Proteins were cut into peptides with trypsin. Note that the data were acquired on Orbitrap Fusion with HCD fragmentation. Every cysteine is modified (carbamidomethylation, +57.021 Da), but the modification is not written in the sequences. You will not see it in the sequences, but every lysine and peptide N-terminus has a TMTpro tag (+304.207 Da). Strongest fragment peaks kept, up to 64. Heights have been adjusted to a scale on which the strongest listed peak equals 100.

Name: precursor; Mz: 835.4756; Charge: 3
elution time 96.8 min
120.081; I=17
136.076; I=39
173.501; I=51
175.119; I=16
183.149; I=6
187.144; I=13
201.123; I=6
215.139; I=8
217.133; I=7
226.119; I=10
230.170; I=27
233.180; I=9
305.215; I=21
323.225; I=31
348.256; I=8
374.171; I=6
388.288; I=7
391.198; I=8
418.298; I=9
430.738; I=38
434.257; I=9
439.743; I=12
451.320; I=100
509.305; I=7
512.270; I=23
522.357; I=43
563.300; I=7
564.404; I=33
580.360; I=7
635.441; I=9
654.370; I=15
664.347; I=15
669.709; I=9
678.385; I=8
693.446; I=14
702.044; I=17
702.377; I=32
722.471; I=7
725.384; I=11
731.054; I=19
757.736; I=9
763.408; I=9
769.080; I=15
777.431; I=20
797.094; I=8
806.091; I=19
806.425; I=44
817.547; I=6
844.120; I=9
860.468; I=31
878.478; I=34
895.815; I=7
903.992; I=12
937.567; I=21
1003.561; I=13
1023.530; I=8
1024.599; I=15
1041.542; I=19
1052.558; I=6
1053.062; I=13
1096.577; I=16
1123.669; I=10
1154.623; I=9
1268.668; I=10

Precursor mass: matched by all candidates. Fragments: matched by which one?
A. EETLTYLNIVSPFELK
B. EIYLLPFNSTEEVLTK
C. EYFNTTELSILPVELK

Which one? A, EETLTYLNIVSPFELK. Count of matched b and y ions: 14 for A, 3 for B and 4 for C.

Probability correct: 99%
Peak labels: {"F immonium": 120.08, "Y immonium": 136.08, "tag ion": 305.22, "internal PFE": 374.17, "internal YLN": 391.20, "b1": 434.26, "y1": 451.32, "b2": 563.30, "y2": 564.40, "b3": 664.35, "y3": 693.45, "b4": 777.43, "b5-18": 860.47, "b5": 878.48, "y5": 937.57, "b6-18": 1023.53, "y6": 1024.60, "b6": 1041.54, "y7": 1123.67, "b7": 1154.62, "b8": 1268.67}